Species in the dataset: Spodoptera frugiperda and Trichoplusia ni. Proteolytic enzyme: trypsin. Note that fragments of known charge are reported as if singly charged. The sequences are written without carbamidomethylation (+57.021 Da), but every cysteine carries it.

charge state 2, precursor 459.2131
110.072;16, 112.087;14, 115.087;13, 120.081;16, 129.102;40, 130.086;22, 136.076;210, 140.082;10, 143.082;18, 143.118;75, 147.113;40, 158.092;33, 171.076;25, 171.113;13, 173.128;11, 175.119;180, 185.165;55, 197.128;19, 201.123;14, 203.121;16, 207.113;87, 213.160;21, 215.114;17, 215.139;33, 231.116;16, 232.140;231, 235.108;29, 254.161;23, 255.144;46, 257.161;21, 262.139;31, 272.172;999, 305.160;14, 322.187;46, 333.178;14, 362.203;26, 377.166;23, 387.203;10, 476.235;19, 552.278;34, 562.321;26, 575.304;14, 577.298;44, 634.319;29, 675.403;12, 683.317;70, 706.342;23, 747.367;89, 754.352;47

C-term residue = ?
Arginine [R].

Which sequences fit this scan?
- YAMTEFR (98%)

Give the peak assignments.
175.12: y1, 322.19: y2, 552.28: y4, 683.32: y5, 754.35: y6, 235.11: b2, 158.09: y1-NH3, 305.16: y2-NH3, 207.11: a2, 112.09: imm(R-NH3), 120.08: imm(F), 136.08: imm(Y)

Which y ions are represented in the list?
y1, y2, y4, y5 and y6.

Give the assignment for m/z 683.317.
m/z 683.317: y5, the last 5 residues (MTEFR), charge 1+.

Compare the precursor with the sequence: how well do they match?
From the calculated m/z, 459.2129, an error of +0.4 ppm follows.

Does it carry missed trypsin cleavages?
None were missed.